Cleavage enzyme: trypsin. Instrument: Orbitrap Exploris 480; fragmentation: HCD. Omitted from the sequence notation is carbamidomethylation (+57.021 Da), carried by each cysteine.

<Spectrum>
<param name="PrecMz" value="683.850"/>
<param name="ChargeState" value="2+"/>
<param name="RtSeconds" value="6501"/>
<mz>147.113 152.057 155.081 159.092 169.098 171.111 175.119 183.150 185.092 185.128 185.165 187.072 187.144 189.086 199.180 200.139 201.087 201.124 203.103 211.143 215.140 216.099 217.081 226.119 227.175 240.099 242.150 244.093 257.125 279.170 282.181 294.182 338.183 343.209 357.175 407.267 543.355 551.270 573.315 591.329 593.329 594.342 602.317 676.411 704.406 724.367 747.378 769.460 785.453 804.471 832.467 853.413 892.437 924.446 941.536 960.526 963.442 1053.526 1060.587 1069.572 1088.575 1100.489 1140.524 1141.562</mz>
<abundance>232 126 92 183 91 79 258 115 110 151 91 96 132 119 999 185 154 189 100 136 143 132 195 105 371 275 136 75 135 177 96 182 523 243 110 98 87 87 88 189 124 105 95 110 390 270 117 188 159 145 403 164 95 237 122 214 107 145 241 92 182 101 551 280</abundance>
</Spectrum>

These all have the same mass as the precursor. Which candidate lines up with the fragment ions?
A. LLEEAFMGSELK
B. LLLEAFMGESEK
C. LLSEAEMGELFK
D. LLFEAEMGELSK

LLSEAEMGELFK, candidate C. b and y ion matches: 3 for A, 3 for B, 9 for C and 3 for D.

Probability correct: 0.99
Interpreted peaks: 147.113 y1; 199.180 a2; 227.175 b2; 294.182 y2; 407.267 y3; 593.329 y5; 724.367 y6; 853.413 y7; 924.446 y8; 1140.524 y10